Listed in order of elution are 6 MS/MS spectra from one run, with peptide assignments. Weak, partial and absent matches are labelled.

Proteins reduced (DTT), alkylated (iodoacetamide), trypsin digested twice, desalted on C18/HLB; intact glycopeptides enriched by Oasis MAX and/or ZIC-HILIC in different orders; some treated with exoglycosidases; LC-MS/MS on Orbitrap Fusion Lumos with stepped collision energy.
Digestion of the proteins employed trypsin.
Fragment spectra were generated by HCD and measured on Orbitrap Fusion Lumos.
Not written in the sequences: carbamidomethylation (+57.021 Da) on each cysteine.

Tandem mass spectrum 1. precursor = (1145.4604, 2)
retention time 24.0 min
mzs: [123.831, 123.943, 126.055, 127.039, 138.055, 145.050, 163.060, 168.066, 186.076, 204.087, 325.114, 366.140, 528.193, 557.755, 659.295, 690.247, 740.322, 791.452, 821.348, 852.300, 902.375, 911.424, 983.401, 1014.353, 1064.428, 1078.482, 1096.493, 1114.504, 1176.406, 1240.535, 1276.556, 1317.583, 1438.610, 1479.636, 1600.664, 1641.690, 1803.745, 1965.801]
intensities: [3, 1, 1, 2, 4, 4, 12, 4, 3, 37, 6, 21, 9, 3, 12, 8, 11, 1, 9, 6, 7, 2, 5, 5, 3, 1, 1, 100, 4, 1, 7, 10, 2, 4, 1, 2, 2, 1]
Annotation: -
Putative peptide: not identified

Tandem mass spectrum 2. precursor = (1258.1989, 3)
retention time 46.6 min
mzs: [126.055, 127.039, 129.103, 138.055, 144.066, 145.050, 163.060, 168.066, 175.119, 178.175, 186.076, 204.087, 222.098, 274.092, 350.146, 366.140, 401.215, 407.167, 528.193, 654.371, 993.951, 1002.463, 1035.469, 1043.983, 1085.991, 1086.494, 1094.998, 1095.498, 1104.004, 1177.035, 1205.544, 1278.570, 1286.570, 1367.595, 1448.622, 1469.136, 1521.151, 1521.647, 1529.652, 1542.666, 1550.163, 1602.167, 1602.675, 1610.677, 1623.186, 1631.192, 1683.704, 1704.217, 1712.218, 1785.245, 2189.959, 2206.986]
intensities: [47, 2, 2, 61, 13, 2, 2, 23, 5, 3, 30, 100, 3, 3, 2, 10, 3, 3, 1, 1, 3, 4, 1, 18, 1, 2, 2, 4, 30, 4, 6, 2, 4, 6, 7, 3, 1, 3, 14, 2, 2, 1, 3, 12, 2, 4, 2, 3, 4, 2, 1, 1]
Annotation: -
Putative peptide: unassigned

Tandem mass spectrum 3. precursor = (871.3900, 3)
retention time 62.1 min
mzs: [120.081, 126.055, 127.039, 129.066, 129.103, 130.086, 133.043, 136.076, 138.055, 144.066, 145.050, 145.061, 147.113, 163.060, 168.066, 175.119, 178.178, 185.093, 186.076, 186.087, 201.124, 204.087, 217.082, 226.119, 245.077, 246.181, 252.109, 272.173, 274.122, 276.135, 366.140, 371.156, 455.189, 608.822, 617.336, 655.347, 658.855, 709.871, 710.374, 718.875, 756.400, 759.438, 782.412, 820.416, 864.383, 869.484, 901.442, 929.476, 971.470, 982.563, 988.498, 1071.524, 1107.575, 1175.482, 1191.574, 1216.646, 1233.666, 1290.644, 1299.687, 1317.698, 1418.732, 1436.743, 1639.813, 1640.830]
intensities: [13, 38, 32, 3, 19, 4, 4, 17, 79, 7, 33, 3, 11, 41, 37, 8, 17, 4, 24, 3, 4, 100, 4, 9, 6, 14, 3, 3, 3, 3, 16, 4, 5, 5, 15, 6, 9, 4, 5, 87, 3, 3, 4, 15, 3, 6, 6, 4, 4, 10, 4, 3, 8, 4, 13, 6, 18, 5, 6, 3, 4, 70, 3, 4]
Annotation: 147.113: y1 +K, 246.181: y2 +V, 655.347: y5 +FFD, 869.484: y7 +TI, 982.563: y8 +L, 252.109: b2 +HN, 988.498: b8, 129.103: y1-H2O, 130.086: y1-NH3, 971.470: b8-NH3, 138.055: HexNAc fragment, 144.066: HexNAc fragment, 168.066: HexNAc-2H2O, 186.076: HexNAc-H2O, 204.087: HexNAc, 366.140: HexHexNAc, 617.336: Y0++, 718.875: Y1++, 820.416: Y2++, 901.442: Y3++, 1233.666: Y0, 1436.743: Y1, 1639.813: Y2, 120.081: Imm-F, 1640.830: Y2 13C
Putative peptide: HN[+1378.4757]LTIFFDVK
Conf.: 0.90
Monoisotopic mass: 2611.1310 Da; Explained intensity: 63%; Backbone bonds with an ion: 5 of 9; Order not shown by the fragments: H1-N2, T4-I5, F6-D8

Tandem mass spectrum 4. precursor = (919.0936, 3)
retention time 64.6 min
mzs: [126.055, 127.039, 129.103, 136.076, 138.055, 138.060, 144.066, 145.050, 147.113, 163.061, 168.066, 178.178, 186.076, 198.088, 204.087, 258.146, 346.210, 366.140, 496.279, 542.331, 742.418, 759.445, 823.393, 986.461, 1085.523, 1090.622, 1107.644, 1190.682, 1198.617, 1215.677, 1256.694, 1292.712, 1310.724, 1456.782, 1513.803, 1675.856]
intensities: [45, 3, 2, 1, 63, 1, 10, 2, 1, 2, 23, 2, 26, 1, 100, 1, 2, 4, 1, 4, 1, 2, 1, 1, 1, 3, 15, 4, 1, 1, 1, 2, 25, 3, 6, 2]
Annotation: 147.113: y1 +K, 496.279: y4 +FTT, 759.445: b7, 129.103: y1-H2O, 742.418: b7-NH3, 138.055: HexNAc fragment, 144.066: HexNAc fragment, 168.066: HexNAc-2H2O, 186.076: HexNAc-H2O, 204.087: HexNAc, 366.140: HexHexNAc, 1107.644: Y0, 1310.724: Y1, 1456.782: Y1+Fuc, 1513.803: Y2, 1675.856: Y3
Putative peptide: VLTLAN[+1647.6132]FTTK
Conf.: 0.90
Monoisotopic mass: 2754.2468 Da; Explained intensity: 78%; Backbone bonds with an ion: 3 of 9; Order not shown by the fragments: V1-N6

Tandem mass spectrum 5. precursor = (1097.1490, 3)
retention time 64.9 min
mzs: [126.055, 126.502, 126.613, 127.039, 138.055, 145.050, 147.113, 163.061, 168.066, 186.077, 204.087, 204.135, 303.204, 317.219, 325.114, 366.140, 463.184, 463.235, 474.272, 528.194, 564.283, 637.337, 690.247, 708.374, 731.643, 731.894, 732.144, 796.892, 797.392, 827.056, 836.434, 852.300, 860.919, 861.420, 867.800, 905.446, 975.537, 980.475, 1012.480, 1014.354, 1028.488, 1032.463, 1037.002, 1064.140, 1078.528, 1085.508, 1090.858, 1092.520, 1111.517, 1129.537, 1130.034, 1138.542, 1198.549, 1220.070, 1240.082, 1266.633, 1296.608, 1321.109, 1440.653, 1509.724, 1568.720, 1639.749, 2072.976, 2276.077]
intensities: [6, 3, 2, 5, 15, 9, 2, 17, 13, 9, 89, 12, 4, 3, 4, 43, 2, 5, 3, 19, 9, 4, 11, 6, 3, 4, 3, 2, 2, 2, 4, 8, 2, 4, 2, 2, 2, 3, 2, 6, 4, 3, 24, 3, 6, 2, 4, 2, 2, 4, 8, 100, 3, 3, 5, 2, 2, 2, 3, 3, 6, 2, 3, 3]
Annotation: 147.113: y1 +K, 204.135: y2 +G, 303.204: y3 +V, 463.235: y4 +C, 564.283: y5 +T, 474.272: b4, 637.337: b5 +Y, 708.374: b6 +A, 836.434: b8 +GA, 1078.528: b10 +NQ, 1296.608: b12 +SM, 1509.724: b14 +NV, 138.055: HexNAc fragment, 168.066: HexNAc-2H2O, 186.077: HexNAc-H2O, 204.087: HexNAc, 366.140: HexHexNAc, 528.194: Hex2HexNAc, 827.056: Y2+++, 1037.002: Y0++, 1138.542: Y1++, 1240.082: Y2++, 1321.109: Y3++, 2276.077: Y1
Putative peptide: VINFYAGANQSMNVTCVGK with an N-glycan of composition HexNAc2Hex5 (+1216.423 Da) (unlocalised)
Conf.: 0.90

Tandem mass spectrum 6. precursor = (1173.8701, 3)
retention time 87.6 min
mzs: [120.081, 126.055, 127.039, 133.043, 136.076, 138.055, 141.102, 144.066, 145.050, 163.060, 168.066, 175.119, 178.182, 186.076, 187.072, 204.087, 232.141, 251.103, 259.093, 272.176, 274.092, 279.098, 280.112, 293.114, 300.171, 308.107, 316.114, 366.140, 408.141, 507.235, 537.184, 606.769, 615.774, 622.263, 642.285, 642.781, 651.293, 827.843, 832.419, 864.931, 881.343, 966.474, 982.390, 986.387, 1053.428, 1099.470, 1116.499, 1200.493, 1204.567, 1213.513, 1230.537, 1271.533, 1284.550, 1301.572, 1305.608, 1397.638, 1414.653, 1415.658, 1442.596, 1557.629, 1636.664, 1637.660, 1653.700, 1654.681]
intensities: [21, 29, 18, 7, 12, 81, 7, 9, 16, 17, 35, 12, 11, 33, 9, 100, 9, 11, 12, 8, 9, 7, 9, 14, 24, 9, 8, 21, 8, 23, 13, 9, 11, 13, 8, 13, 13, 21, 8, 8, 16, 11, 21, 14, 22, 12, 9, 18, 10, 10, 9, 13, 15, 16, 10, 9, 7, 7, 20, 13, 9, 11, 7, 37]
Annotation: -
Putative peptide: none found